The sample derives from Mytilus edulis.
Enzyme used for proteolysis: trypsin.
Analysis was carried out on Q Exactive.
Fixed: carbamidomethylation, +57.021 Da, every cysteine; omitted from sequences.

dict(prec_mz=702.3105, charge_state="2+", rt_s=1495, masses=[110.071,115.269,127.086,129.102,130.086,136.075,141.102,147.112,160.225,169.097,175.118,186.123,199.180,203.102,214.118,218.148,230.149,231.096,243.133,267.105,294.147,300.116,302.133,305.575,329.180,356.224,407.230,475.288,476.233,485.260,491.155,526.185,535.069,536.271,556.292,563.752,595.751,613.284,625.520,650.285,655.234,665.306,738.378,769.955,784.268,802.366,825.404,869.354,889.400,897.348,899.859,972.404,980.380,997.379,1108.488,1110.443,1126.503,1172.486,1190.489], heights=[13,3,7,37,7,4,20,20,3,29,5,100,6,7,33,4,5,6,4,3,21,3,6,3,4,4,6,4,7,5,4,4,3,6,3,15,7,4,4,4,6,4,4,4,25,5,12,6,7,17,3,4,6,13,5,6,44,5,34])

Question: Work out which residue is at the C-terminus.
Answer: Lysine, K.

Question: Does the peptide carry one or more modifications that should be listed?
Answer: Yes, the following: oxidation on M11.

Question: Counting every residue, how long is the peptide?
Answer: It contains 12 residues.

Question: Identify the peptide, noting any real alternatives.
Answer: NVGDESHEEIM(ox)K 99%

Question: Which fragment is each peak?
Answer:
147.112	y1+
294.147	y2+
407.230	y3+
536.271	y4+
665.306	y5+
802.366	y6+
889.400	y7+
1190.489	y10+
595.751	y10++
214.118	b2+
997.379	b9+
129.102	y1-H2O+
130.086	y1-NH3+
230.149	y2-CH4SO+
738.378	y6-CH4SO+
825.404	y7-CH4SO+
1172.486	y10-H2O+
563.752	y10-CH4SO++
186.123	a2+
243.133	int(EI)
267.105	int(HE)
110.071	H immonium

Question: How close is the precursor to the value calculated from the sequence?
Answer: By calculation the m/z is 702.3090, which means an error of +2.1 ppm.

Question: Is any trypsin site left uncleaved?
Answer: Count: 0.

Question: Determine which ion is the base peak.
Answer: Identity of m/z 186.123: a2+ - the first 2 residues (NV), charge 1+, minus CO.